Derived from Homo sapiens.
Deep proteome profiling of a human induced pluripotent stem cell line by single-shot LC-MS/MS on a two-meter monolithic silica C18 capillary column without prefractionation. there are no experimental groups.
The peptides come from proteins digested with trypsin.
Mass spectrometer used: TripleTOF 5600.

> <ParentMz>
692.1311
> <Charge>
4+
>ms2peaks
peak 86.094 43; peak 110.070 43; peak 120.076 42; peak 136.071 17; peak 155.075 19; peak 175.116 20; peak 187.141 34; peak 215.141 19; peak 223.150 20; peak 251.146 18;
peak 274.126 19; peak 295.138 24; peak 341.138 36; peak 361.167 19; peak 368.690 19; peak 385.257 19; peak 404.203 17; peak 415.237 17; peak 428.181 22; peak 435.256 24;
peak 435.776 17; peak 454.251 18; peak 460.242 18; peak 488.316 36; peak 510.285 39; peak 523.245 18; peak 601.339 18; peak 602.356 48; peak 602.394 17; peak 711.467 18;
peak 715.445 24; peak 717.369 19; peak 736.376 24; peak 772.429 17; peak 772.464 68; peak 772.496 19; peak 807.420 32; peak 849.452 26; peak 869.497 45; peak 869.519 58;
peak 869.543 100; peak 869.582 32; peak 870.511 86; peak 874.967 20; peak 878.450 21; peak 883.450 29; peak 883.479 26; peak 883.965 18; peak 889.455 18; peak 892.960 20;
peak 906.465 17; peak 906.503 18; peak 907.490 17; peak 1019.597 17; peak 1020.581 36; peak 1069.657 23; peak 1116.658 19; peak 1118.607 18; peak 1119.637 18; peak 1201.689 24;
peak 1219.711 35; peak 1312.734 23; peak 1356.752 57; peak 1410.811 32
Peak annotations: immonium L/I at 86.094; immonium H at 110.070; y1 at 175.116; b2 at 251.146; b6++ at 368.690; b7++ at 404.203; y8++ at 435.256; y4 at 488.316; b9++ at 510.285; b11-H2O++ at 601.339; y5 at 602.356; y6 at 715.445; b6 at 736.376; y7 at 772.464; b7 at 807.420; y8 at 869.519; b17-H2O++ at 883.450; b8-NH3 at 889.455; b8 at 906.465; y10 at 1069.657; b11-H2O at 1201.689; y13 at 1312.734; b12 at 1356.752
Interpretation: HLDRVDAVLVTHPGADSLPGLNSLLR, 0.99
Modified residues: none
Formula: C121H201N37O37
Precursor error: -1.1 ppm
Explained intensity: 40%
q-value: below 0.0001
Protein: Microtubule-associated protein 1S (MAP1S, Q66K74)
Taxon: Homo sapiens
Precursor neutral mass: 2764.495 Da
Order not shown by the fragments: H1-L2, D3-D6, V10-H12, G14-D16, S17-L18, S23-L25